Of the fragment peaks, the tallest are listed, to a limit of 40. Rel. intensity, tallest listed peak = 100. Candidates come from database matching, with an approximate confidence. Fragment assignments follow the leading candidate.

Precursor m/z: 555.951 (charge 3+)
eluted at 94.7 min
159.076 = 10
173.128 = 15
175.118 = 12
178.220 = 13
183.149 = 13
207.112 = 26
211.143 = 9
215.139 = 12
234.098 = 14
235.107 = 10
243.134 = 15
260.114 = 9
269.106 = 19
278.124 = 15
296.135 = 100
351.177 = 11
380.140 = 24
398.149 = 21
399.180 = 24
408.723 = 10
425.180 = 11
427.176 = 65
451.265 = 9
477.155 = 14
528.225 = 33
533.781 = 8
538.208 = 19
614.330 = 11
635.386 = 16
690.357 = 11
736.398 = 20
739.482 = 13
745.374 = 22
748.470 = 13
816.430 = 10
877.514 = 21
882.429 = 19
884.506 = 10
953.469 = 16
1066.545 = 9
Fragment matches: 175.118 [y1] | 614.330 [y4] | 745.374 [y5] | 882.429 [y6] | 953.469 [y7] | 1066.545 [y8] | 533.781 [y8++] | 690.357 [y11++] | 159.076 [b2]
Best match: SAQALELAHMLYYR (prob. 0.98)
Formula: C75H116N20O21S | Calculated monoisotopic mass: 1664.8345 Da | Bond coverage: 8 of 13 | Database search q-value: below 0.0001 | Precursor neutral mass: 1664.831 Da | Residues the ladder does not order: S1-A2, A4-E6, L11-Y13

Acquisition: The sample analysed here came from Homo sapiens. Conditions of this sample: material: retinal pigment epithelium, organelle-enriched fraction; clinical group: early AMD (Minnesota Grading System stage 2). Digestion of the proteins employed trypsin. The mass spectrometer was Orbitrap Fusion Lumos.